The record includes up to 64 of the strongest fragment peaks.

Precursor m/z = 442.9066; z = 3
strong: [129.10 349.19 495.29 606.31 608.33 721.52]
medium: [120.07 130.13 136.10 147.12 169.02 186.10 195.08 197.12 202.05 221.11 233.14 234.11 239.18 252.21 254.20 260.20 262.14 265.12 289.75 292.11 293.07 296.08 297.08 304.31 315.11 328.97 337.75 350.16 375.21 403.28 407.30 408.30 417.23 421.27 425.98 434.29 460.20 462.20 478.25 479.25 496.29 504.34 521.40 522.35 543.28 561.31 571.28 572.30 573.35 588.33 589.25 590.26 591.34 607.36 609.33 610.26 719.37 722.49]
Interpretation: KYEGQLSNFIK
Confidence: 0.99
Other candidates: none found
Mods: none | Elemental formula: C61H95N15O18 | Mass error: +0.0 ppm | Explained intensity: 50% | Backbone bonds with an ion: 9 of 10 | From protein: DivIVA family protein (Ccel_2210, B8I4P8) | Location: 132-142 | Organism: Ruminiclostridium cellulolyticum
Fragment assignments: F immonium at 120.07, y1-H2O at 129.10, Y immonium at 136.10, y1 at 147.12, y2 at 260.20, b2 at 292.11, y3 at 407.30, y3 13C at 408.30, b3 at 421.27, b4-H2O at 460.20, b4 at 478.25, b4 13C at 479.25, y4-NH3 at 504.34, y4 at 521.40, y4 13C at 522.35, b5-H2O at 588.33, b5 at 606.31, b5 13C at 607.36, y5 at 608.33, y5 13C at 609.33, b6 at 719.37, y6 at 721.52, y6 13C at 722.49

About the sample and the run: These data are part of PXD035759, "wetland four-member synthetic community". The sample: organism: Ruminiclostridium cellulolyticum + Desulfovibrio vulgaris + Methanospirillum hungatei + Methanosaeta concilii; strain: H10 + Hildenborough + JF-1 + GP6; material: cells (quad-culture cell pellet); medium: modified VM medium with 10 g/L cellulose. Digested with trypsin. Which instrument and fragmentation? LTQ Orbitrap Elite and HCD. The fragment scans are low resolution (about ±0.5 m/z).